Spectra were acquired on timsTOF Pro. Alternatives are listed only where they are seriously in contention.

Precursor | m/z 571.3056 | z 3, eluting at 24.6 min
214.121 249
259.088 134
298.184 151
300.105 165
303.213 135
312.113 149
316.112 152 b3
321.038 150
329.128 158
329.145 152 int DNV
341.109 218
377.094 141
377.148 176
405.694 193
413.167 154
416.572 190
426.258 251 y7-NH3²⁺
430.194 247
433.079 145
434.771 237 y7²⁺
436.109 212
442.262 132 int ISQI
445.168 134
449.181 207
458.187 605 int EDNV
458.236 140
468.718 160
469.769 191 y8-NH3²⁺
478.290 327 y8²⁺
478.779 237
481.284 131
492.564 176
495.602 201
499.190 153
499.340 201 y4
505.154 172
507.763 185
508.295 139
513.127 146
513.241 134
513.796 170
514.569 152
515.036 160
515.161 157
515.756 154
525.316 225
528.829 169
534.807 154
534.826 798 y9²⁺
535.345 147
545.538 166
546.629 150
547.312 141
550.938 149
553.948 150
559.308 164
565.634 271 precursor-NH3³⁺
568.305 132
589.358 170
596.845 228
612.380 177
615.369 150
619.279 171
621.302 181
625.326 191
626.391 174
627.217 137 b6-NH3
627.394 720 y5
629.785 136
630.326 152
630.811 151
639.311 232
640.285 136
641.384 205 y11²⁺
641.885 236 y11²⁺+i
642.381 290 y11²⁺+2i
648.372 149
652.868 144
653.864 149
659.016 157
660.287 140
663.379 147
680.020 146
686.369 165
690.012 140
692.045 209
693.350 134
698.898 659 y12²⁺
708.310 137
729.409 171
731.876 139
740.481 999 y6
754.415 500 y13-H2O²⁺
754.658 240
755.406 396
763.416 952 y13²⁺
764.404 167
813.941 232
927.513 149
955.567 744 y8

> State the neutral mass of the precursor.
1710.895 Da, calculated as (m/z − 1.00728) × 3.

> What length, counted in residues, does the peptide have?
A total of 15 residues.

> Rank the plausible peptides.
GEEDNVISQIQRPVK
Match probability: 99%

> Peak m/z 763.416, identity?
The ion observed at m/z 763.416 is y13²⁺. It represents the last 13 residues (EDNVISQIQRPVK), charge 2+.

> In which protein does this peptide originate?
Vicilin-like (LOC101515515, A0A1S2XQR4, Cicer arietinum), residues 392 to 406; the same sequence is also encoded elsewhere (other genes: 2).

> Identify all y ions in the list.
y4, y5, y6, y7, y8, y9, y11, y12 and y13.

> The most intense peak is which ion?
m/z 740.481, ion y6, the last 6 residues (IQRPVK), charge 1+.